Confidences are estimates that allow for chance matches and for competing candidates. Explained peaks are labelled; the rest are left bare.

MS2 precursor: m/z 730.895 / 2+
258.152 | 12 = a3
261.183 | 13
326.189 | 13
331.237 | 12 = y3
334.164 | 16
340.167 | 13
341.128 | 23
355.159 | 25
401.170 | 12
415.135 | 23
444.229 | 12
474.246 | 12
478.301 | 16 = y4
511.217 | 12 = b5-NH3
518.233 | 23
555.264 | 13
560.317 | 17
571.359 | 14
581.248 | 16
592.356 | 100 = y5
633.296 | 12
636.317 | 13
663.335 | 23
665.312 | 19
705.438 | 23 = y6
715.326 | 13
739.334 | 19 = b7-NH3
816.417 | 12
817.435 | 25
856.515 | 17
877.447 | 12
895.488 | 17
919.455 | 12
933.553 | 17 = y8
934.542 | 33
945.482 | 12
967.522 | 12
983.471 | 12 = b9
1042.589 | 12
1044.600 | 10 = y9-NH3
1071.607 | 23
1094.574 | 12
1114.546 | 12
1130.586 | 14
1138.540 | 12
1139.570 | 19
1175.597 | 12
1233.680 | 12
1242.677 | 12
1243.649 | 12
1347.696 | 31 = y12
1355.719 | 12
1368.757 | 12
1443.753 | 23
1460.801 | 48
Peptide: LDGNQDLINFALK [confident, 99%]
Explained intensity: 27%
Backbone bonds with an ion: 6 of 12
From protein: Isocitrate dehydrogenase [NADP] (XELAEV_18018326mg, A0A974DD96)
Observed mass: 1459.775 Da
Order not fixed by the main ion series: D2-Q5, D6-L7, A11-K13

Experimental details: The sample was taken from Xenopus laevis. Sample conditions: material: chromatin immunoprecipitate from sperm nuclei replicated in egg extract; extract: formaldehyde cross-linked chromatin immunoprecipitation, in-gel tryptic digest. Peptides were produced with trypsin as the protease. The instrument used was TripleTOF 4600.